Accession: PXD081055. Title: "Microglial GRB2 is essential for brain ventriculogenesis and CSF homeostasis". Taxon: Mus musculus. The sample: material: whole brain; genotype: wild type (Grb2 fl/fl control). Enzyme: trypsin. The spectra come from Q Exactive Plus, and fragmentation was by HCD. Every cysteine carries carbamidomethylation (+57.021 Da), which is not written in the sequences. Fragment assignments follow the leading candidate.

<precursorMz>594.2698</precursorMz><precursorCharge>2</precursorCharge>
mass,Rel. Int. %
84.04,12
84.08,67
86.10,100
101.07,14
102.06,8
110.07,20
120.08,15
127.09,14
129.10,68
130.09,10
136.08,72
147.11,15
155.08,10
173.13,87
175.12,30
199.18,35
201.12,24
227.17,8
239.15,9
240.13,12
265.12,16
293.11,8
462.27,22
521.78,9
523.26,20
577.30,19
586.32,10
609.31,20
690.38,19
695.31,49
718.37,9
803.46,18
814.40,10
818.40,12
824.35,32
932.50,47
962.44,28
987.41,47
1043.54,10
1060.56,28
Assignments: 175.12 -> y1 +R; 523.26 -> y4 +NSF; 695.31 -> y6 +GD; 824.35 -> y7 +E; 987.41 -> y8 +Y; 201.12 -> b2 +SI; 173.13 -> a2; 265.12 -> YE-CO internal; 293.11 -> YE internal; 84.04 -> immonium E-H2O; 86.10 -> immonium L/I; 102.06 -> immonium E; 120.08 -> immonium F; 136.08 -> immonium Y
What it could be:
1. SIYEGDNSFR [confident, 99%]
Formula: C51H74N14O19
Monoisotopic mass: 1186.5255 Da
Precursor error: -0.4 ppm
Matched intensity: 49%
Bond coverage: 5 of 9
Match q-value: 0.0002
Residues whose order the peaks leave open: S1-I2, G5-D6, N7-F9
Likely also present: KQELIDSISR, 2+, precursor 594.83. Ions: 462.27 -> y4; 577.30 -> y5; 690.38 -> y6; 803.46 -> y7; 932.50 -> y8; 1060.56 -> y9